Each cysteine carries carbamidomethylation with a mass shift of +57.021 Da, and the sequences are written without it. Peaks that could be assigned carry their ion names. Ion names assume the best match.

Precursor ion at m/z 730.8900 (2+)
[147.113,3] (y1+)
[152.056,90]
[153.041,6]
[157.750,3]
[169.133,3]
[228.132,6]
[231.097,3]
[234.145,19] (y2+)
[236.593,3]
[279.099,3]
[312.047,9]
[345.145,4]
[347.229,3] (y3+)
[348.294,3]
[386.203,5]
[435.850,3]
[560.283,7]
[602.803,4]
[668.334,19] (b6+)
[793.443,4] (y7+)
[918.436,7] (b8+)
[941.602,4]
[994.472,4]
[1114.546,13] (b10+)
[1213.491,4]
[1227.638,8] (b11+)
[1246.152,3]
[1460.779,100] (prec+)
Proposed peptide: DRLPAN[Deamidated]SYPVLSK (0.85) / something else (0.15)
Modified residues: deamidation on N6 | Elemental formula: C65H105N17O21 | Calculated mass: 1459.7671 Da | Explained intensity: 51% | Cleavages seen: 5 of 12 | Neutral mass: 1459.765 Da | Residues whose order the peaks leave open: D1-N6, S7-Y8, P9-V10

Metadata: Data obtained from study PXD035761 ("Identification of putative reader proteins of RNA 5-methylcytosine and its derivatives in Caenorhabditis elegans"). This one is from Caenorhabditis elegans. Conditions of this sample: material: whole worm lysate, RNA bait pulldown; time: gravid adult; medium: NGM plates with E. coli HB101. Proteolytic enzyme: trypsin. The mass spectrometer used for acquisition was Q Exactive. Processing: isotope clusters collapsed and converted to charge 1; other peaks left as measured.